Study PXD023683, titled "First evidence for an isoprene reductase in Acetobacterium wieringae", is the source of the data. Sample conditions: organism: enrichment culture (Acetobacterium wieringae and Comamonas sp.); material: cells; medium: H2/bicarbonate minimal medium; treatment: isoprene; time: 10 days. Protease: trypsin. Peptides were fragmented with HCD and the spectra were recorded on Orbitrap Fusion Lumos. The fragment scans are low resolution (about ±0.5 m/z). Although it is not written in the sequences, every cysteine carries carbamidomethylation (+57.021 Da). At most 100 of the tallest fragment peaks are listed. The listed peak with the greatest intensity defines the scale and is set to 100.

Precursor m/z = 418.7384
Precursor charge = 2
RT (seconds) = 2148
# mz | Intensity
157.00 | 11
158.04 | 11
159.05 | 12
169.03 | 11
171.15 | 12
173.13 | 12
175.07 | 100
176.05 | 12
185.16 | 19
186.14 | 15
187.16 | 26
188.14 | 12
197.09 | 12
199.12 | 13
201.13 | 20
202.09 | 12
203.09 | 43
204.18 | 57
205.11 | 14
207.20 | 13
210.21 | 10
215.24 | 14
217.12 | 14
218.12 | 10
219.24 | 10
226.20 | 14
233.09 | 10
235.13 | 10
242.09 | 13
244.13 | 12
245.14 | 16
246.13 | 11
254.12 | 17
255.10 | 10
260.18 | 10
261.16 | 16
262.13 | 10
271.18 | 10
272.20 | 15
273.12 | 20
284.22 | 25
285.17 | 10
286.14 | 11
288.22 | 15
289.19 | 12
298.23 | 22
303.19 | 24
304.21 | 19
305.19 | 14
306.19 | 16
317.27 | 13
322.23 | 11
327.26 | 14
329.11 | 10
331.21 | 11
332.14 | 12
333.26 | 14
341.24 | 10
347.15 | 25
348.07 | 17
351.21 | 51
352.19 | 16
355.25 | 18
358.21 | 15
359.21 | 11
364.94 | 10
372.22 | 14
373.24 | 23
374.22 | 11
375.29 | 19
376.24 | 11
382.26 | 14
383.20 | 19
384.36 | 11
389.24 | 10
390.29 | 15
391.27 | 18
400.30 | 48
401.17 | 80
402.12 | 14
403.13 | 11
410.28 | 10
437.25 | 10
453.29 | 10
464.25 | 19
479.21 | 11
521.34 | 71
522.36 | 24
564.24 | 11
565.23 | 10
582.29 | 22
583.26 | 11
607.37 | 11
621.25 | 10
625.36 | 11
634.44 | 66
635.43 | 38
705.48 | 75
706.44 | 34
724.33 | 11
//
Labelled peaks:
a2: 175.07
b2-H2O: 185.16
b2: 203.09
y2: 204.18
a3: 288.22
b3-H2O: 298.23
y3-H2O: 333.26
y3: 351.21
y3 iso1: 352.19
b4-H2O: 355.25
b4: 373.24
y4: 464.25
y5: 521.34
y5 iso1: 522.36
y6: 634.44
y7: 705.48
y7 iso1: 706.44
Proposed sequence: MAIGLFGK
Reliability: very strong, 99%
Mods: none | Precursor mass error: -0.4 ppm | Stretches of unproven order: G7-K8